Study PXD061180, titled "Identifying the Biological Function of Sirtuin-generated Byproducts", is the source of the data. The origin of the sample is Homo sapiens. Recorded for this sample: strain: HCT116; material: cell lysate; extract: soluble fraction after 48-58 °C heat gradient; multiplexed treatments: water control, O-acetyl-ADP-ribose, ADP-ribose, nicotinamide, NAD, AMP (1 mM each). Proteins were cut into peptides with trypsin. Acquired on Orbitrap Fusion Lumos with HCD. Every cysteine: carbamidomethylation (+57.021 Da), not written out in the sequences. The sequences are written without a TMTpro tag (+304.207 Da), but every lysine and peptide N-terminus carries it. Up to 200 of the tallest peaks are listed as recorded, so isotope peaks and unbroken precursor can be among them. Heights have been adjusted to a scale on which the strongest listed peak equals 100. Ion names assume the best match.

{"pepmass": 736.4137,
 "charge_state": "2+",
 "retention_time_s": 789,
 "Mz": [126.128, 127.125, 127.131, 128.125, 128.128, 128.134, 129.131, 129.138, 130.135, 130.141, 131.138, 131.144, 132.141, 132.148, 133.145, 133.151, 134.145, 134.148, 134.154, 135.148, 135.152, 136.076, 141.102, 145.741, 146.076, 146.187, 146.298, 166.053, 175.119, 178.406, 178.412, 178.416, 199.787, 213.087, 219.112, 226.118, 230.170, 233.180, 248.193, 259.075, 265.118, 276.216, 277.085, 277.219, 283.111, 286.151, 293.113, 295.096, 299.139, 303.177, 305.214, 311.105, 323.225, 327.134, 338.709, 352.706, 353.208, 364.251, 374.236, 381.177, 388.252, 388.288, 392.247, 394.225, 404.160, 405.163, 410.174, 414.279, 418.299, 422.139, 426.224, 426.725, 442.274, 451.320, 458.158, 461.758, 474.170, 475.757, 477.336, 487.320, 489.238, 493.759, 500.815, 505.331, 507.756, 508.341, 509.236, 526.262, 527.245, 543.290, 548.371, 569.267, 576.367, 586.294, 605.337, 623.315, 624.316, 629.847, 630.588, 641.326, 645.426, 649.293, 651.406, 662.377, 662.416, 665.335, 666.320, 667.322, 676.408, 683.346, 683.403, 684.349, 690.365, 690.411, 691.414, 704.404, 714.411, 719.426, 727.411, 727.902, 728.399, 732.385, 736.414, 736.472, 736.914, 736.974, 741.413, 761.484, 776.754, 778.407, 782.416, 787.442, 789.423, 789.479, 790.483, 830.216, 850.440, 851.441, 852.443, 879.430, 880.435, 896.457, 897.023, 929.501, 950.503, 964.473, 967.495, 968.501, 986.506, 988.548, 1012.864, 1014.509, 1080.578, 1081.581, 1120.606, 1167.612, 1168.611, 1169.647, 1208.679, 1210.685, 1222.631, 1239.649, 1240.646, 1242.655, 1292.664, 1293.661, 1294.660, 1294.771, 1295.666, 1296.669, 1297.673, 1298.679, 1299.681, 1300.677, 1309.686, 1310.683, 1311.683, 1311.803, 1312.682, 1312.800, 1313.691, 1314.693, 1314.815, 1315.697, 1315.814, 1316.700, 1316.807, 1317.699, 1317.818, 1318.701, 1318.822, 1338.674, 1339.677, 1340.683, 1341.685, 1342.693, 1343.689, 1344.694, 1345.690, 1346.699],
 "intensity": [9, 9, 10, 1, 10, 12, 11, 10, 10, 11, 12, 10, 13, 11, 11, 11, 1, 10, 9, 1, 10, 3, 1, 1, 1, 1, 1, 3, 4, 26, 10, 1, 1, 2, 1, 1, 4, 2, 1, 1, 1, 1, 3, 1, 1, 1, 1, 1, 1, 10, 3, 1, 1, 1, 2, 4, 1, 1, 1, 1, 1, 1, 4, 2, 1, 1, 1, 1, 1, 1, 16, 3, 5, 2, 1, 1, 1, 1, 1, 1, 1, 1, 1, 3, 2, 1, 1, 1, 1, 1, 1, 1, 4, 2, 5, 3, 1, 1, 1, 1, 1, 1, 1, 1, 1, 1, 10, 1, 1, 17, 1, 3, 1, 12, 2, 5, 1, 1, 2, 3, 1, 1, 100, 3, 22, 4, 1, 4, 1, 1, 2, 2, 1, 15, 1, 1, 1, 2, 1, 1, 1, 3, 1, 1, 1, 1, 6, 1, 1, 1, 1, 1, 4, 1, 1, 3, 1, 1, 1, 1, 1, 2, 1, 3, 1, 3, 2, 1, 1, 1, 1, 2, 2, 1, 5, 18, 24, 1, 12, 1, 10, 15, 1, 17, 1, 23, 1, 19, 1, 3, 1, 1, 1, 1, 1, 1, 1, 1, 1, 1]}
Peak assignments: 126.128 reporter ion, 127.125 reporter ion, 127.131 reporter ion, 128.125 reporter ion, 128.128 reporter ion, 128.134 reporter ion, 129.131 reporter ion, 129.138 reporter ion, 130.135 reporter ion, 130.141 reporter ion, 131.138 reporter ion, 131.144 reporter ion, 132.141 reporter ion, 132.148 reporter ion, 133.145 reporter ion, 133.151 reporter ion, 134.145 reporter ion, 134.148 reporter ion, 134.154 reporter ion, 135.148 reporter ion, 135.152 reporter ion, 175.119 y1, 286.151 y2-NH3, 303.177 y2, 305.214 cleaved tag, 364.251 a1, 381.177 int PPGE, 392.247 b1, 477.336 a2, 487.320 b2-H2O, 489.238 y4, 505.331 b2, 509.236 int PPGEQ, 548.371 a3, 569.267 y5-NH3, 576.367 b3, 586.294 y5, 662.416 a4, 665.335 y6-H2O, 666.320 y6-NH3, 667.322 y6-NH3 iso1, 683.346 y6, 684.349 y6 iso1, 690.411 b4, 691.414 b4 iso1, 727.411 parent-H2O^2+, 727.902 parent-NH3^2+, 728.399 parent-NH3^2+ iso1, 736.414 parent^2+, 736.914 parent^2+ iso1, 761.484 a5, 782.416 y7, 789.479 b5, 790.483 b5 iso1, 879.430 y8-NH3, 896.457 y8, 967.495 y9, 968.501 y9 iso1, 1080.578 y10, 1081.581 y10 iso1, 1169.647 b9
Call: SLANVPPGEQR
Estimated confidence: very high, 99%
Other candidates: none in contention
Mods: only the fixed ones | Calculated mass: 1470.8115 Da | Mass error: +0.9 ppm | Share of listed intensity explained: 56% | Backbone bonds with an ion: 9 of 10 | Protein match: Splicing factor 3B subunit 3 (SF3B3, Q15393) | Residues: 591-601 | Neutral mass: 1470.813 Da